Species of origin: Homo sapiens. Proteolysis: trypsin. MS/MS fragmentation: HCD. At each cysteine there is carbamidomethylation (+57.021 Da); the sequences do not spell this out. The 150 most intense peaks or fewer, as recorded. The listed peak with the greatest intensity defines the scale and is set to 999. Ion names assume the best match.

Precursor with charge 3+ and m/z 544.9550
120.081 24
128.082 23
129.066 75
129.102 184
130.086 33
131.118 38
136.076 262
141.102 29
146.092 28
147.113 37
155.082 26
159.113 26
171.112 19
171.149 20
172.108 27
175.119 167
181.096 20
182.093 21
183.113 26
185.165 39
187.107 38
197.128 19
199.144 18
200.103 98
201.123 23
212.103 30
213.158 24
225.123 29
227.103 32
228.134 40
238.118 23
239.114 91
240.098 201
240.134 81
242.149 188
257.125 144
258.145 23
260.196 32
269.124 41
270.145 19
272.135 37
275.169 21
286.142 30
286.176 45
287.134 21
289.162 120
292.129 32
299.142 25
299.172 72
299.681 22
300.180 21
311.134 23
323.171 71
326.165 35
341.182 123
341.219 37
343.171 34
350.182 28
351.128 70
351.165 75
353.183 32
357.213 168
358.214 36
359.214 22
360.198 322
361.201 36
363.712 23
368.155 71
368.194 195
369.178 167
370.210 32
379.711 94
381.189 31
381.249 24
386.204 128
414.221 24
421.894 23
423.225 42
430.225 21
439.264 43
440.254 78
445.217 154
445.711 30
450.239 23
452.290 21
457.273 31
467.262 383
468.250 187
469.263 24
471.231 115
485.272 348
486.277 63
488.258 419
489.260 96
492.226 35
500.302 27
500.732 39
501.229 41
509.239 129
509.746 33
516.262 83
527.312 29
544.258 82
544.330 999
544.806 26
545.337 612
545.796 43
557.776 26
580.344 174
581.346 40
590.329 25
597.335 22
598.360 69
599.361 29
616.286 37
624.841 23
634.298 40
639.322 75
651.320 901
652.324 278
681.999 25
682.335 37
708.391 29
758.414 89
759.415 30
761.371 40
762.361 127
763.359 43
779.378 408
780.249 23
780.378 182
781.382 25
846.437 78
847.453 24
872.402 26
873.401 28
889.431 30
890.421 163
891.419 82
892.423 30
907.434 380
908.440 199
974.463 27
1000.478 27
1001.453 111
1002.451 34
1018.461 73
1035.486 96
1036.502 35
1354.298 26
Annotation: 651.320 -> y5, 488.258 -> y4, 779.378 -> y6, 467.262 -> b5-H2O, 907.434 -> y7, 485.272 -> b5, 360.198 -> y3, 652.324 -> y5 13C, 136.076 -> imm Y, 908.440 -> y7 13C, 368.194 -> b4-H2O, 242.149 -> int(IQ), 468.250 -> b5-NH3, 780.378 -> y6 13C, 580.344 -> b6-H2O, 357.213 -> int(ASVV), 175.119 -> y1, 369.178 -> b4-NH3, 890.421 -> y7-NH3, 257.125 -> int(QQ), 386.204 -> b4, 762.361 -> y6-NH3, 289.162 -> y2, 471.231 -> y4-NH3, 200.103 -> b2, 1035.486 -> y8, 489.260 -> y4 13C, 891.419 -> y7-NH3 13C, 240.134 -> int(ASV-H2O), 1018.461 -> y8-NH3, 598.360 -> b6, 486.277 -> b5 13C, 286.176 -> int(SVV), 763.359 -> y6-NH3 13C, 269.124 -> b3-H2O, 634.298 -> y5-NH3, 581.346 -> b6-H2O 13C, 185.165 -> int(VI-CO), 187.107 -> int(SV), 341.219 -> int(VIQ), 272.135 -> y2-NH3, 358.214 -> int(ASVV) 13C, 361.201 -> y3 13C, 326.165 -> y5 2+, 343.171 -> y3-NH3, 370.210 -> int(IQQ), 292.129 -> int(QY), 457.273 -> a5, 445.711 -> y7-NH3 2+, 892.423 -> y7-NH3 13C2, 599.361 -> b6 13C, 172.108 -> a2, 159.113 -> int(SV-CO), 781.382 -> y6 13C2, 213.158 -> int(VI), 258.145 -> int(ASV), 287.134 -> b3, 182.093 -> b2-H2O, 171.149 -> int(VV-CO), 199.144 -> int(VV)
Candidates, best first:
* QASVVIQQQYQANR	firm
Monoisotopic mass: 1631.8380 Da; Error: +3.2 ppm; Explained intensity: 58%; Bonds covered: 12 of 13; From protein: Abnormal spindle-like microcephaly-associated protein (ASPM, Q8IZT6); Protein's organism: Homo sapiens; Observed mass: 1631.843 Da; Stretches of unproven order: Q1-A2